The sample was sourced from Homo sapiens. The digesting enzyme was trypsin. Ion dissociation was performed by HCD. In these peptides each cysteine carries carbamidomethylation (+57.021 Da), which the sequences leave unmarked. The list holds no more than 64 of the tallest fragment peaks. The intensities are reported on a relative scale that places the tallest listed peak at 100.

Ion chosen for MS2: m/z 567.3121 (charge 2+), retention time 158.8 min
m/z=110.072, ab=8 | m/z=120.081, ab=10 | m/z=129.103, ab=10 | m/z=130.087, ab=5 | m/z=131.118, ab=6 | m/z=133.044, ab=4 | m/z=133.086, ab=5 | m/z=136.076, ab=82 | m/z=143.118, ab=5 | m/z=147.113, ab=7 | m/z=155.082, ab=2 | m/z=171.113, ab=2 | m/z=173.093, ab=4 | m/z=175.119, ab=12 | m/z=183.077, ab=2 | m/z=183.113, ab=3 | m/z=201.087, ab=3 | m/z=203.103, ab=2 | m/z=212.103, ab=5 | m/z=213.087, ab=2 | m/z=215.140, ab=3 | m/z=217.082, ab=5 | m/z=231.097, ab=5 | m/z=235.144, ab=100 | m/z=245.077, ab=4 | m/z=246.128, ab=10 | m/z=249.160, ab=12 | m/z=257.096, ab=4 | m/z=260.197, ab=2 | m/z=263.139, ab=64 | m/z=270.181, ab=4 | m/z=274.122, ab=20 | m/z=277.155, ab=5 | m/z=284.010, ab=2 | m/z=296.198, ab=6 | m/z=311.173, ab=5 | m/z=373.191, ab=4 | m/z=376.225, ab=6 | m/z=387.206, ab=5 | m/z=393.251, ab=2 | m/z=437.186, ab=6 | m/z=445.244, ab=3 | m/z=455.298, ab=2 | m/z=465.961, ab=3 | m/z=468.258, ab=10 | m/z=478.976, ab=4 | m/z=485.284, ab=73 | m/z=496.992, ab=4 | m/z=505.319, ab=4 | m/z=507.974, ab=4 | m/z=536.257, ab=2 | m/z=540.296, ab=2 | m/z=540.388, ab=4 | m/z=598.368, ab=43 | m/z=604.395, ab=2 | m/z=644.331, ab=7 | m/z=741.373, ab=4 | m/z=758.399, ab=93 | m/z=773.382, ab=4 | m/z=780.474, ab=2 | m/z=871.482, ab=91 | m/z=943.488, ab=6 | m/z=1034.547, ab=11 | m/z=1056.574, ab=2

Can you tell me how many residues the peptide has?
9 residues in total.

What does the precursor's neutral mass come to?
It is 1132.610 Da, since (m/z − 1.00728) × 2 gives that value.

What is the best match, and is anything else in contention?
VYLCLPNVR
Posterior probability: 99%
Other possibilities: -

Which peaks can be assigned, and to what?
a2 = 235.144, y6 = 758.399, y7 = 871.482, Imm-Y = 136.076, y4 = 485.284, b2 = 263.139, y5 = 598.368, internal LC = 274.122, y1 = 175.119, internal YL-CO = 249.160, y8 = 1034.547, y4-NH3 = 468.258, internal LC-CO = 246.128, b3 = 376.225, internal YLC = 437.186, internal YL = 277.155, internal LCL = 387.206, internal PN = 212.103, internal PNV = 311.173, Imm-C(cam) = 133.044, y6-NH3 = 741.373, b4 = 536.257

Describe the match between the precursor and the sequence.
Theoretical m/z 567.3104; mass error +2.9 ppm.